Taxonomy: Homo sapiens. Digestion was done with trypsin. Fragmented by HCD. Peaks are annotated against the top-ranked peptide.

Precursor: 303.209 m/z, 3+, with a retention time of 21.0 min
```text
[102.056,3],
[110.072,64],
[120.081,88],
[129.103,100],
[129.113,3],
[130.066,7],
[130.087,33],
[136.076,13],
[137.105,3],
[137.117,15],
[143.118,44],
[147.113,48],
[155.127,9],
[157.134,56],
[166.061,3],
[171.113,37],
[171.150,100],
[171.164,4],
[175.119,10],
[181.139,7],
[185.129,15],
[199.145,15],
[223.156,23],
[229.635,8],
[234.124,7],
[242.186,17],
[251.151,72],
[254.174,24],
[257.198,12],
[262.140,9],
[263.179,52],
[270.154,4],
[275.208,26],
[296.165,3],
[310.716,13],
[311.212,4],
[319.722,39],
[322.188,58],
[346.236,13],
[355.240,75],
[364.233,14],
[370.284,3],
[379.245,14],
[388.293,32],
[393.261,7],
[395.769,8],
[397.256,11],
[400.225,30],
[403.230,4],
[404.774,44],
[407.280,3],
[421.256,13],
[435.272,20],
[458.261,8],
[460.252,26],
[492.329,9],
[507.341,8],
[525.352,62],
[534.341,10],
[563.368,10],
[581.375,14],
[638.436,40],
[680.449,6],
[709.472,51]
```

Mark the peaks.
y1 +K = 147.113, y2 +K = 275.208, y3 +L = 388.293, y4 +H = 525.352, y4^2+ = 263.179, y5 +L = 638.436, y5^2+ = 319.722, y6 +A = 709.472, y6^2+ = 355.240, y7^2+ +V = 404.774, b2 +VV = 199.145, y1-H2O = 129.103, y1-NH3 = 130.087, y2-H2O = 257.198, y3-H2O = 370.284, y4-H2O = 507.341, a2 = 171.150, a3 = 242.186, VA-CO internal = 143.118, AL-CO internal = 157.134, VA internal = 171.113, AL internal = 185.129, LH-CO internal = 223.156, LH internal = 251.151, ALH internal = 322.188, LHL internal = 364.233, HLK internal = 379.245, VALH internal = 421.256, ALHL internal = 435.272, LHLK internal = 492.329, Imm-H = 110.072

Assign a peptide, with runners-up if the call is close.
VVALHLKK, high